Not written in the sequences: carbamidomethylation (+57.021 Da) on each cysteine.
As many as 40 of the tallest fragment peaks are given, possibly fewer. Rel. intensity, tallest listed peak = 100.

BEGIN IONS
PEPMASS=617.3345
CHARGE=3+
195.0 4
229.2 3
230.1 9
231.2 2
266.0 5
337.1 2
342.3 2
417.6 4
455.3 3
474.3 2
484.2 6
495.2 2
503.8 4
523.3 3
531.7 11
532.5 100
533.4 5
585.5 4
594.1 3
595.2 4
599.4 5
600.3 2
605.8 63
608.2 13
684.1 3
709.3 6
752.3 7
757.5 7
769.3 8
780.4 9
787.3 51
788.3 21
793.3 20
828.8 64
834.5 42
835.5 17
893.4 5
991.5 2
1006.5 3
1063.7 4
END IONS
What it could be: {"GHAAFTSDPK[+4.0251]PTIEVSGK[+4.0251]": 0.99}
Formula: C81H120[2H]8N22O27 | Calculated mass: 1848.9821 Da | Error: -0.3 ppm | Share of listed intensity explained: 68% | Backbone bonds with an ion: 8 of 17 | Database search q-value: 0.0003 | Protein match: Glutathione reductase, mitochondrial (GSR, P00390)
Labelled peaks: b2 195.0, b3 266.0, b4 337.1, b5 484.2, y5 523.3, y10²⁺ 532.5, b12²⁺ 608.2, y13²⁺ 684.1, y14²⁺ 757.5, b8 787.3, b8 M+1 788.3, y15²⁺ 793.3, y16²⁺ 828.8, y8 834.5, y8 M+1 835.5, y10 1063.7

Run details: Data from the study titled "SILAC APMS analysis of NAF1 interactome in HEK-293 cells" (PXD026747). Sample from Homo sapiens. Experimental condition: strain: Flp-In T-REx 293; material: cells; time: 3 h induction. Peptides were produced with trypsin as the protease. The experiment used LTQ Orbitrap Elite as its mass spectrometer. The fragment scans are low resolution (about ±0.5 m/z).